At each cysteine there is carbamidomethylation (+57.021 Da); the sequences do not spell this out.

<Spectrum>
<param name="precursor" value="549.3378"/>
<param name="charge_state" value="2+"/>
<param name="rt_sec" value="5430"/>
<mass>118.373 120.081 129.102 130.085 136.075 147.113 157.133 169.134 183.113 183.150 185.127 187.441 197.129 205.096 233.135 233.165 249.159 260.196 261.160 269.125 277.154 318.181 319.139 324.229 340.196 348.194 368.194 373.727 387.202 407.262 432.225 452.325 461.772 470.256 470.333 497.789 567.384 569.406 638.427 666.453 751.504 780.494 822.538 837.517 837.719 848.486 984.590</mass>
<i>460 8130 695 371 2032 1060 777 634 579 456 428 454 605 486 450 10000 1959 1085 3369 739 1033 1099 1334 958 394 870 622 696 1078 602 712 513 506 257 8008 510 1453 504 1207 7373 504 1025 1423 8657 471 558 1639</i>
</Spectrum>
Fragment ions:
120.081 → F immonium
129.102 → y1-H2O
130.085 → y1-NH3
147.113 → y1
169.134 → PV-CO internal
197.129 → PV internal
205.096 → FG internal
233.165 → a2
260.196 → y2
261.160 → b2
269.125 → GNP internal
318.181 → b3
319.139 → FGN internal
324.229 → PIL internal
368.194 → GNPV internal
407.262 → PVPI internal
432.225 → b4
452.325 → y4-H2O
470.333 → y4
569.406 → y5
666.453 → y6
780.494 → y7
837.517 → y8
984.590 → y9
Peptide call: LFGNPVPILK (99%)
Mods: none
Molecular formula: C54H88N12O12
Mass error: -3.1 ppm
Bonds covered: 8 of 9
Protein match: Progranulin (Grn, A0A8C2QF35)
Protein positions: 285-294
Taxon: Cricetulus griseus
Precursor neutral mass: 1096.661 Da

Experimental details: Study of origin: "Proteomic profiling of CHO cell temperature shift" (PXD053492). Source organism: Cricetulus griseus. The sample: strain: CHO-K1 (monoclonal antibody producing); material: cells; medium: SFM-II; treatment: 37 °C (no shift). Proteolytic enzyme: trypsin. Spectra were acquired by HCD fragmentation; the instrument was Orbitrap Eclipse.